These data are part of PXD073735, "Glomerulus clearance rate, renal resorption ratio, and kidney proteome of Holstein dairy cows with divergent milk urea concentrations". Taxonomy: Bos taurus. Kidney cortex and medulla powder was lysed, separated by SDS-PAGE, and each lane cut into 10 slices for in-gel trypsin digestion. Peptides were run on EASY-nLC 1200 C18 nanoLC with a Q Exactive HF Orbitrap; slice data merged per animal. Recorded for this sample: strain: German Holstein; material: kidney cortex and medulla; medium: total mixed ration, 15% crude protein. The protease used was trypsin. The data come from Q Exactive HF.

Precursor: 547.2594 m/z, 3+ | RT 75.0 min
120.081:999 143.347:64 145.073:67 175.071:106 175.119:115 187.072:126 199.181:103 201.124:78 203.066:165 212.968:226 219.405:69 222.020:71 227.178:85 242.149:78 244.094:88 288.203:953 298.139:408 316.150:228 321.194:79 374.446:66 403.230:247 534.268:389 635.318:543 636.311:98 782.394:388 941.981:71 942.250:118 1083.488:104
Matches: {"DSLLQDGEFTMDLR": 0.99}
PTMs: none
Molecular formula: C69H110N18O26S
Precursor mass error: +0.3 ppm
Matched intensity: 80%
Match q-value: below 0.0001
Observed mass: 1638.756 Da
Matched peaks:
120.081,imm F
288.203,y2
635.318,y5
298.139,b3-H2O
534.268,y4
782.394,y6
403.230,y3
316.150,b3
203.066,b2
187.072,int GE
175.119,y1
175.071,a2
244.094,int QD
201.124,int SL
242.149,int LQ